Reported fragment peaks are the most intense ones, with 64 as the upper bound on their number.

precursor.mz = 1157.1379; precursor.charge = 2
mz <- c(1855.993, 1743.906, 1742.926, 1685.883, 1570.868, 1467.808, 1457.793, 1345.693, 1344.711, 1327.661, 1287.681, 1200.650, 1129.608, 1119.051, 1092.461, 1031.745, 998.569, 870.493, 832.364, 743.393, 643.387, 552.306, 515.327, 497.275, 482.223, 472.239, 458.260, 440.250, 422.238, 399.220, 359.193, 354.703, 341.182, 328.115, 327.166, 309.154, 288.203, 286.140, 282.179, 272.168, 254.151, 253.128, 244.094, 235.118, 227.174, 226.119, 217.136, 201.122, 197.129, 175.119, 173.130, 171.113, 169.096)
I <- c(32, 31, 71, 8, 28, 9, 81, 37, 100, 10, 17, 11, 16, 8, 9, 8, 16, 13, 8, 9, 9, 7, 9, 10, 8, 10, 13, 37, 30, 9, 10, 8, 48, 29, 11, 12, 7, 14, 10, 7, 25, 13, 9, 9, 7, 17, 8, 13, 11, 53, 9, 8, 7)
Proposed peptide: ASISVLGDILGSAMQNIQNLLR
Reliability: 0.99
Monoisotopic mass: 2312.2522 Da
Backbone bonds with an ion: 15 of 21
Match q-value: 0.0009
Species: Felis catus
Stretches of unproven order: A1-S4, Q15-I17, N19-L20
Peak annotations: 1344.711: y12, 1457.793: y13, 1742.926: y16, 175.119: y1, 341.182: b4-H2O, 440.250: b5-H2O, 1855.993: y17, 1570.868: y14, 254.151: b3-H2O, 1287.681: y11, 998.569: y8, 1129.608: y9, 286.140: int. LGD, 458.260: b5, 201.122: int. SI, 1200.650: y10, 359.193: b4, 1327.661: y12-NH3, 743.393: b8, 399.220: int. LGDI, 643.387: y5, 515.327: y4, 173.130: int. SI-CO, 1685.883: y15, 171.113: int. LG, 288.203: y2, 227.174: int. IL

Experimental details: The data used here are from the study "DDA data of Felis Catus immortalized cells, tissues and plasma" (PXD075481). Organism: Felis catus. Sample details: material: brain tissue; health: healthy. Cleaved with trypsin. Instrument and fragmentation method: Q Exactive HF, HCD.